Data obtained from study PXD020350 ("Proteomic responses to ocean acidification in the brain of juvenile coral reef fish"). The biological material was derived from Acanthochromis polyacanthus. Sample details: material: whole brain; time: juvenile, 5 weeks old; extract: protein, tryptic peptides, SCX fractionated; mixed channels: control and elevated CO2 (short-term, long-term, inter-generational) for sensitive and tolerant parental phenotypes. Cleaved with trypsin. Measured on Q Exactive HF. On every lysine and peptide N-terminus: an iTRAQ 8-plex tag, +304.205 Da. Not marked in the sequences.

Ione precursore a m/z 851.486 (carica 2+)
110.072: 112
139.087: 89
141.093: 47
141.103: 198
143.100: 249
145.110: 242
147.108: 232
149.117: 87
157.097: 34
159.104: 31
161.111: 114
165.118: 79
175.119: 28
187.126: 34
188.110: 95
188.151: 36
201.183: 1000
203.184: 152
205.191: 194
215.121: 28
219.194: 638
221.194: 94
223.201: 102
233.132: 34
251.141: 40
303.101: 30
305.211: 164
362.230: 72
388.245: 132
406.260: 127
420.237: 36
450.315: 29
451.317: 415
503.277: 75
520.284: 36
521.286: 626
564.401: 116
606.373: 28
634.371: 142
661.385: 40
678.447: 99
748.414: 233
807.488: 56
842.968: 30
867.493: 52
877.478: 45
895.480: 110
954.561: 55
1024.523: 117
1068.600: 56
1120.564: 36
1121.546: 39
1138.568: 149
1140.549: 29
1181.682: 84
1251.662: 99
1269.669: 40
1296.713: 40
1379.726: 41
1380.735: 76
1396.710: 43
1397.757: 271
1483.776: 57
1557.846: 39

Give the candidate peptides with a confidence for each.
{"TDLNFENLK": "very strong, 99%"}

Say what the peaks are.
tag ion 305.211, b1 406.260, y1 451.317, b2-H2O 503.277, b2 521.286, y2 564.401, a3 606.373, b3 634.371, y3 678.447, b4 748.414, y4 807.488, prec-NH3 2+ 842.968, a5 867.493, b5-H2O 877.478, b5 895.480, y5 954.561, b6 1024.523, y6 1068.600, b7-H2O 1120.564, b7-NH3 1121.546, b7 1138.568, y7 1181.682, b8 1251.662, y8 1296.713

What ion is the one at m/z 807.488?
m/z 807.488 = y4; the last 4 residues (ENLK), charge 1+.

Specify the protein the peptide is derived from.
creatine kinase (CKM, A0A3Q1F493), residues 145 to 153 (not unique: other genes encoding it, 1).

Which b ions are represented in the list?
b1, b2, b3, b4, b5, b6, b7 and b8.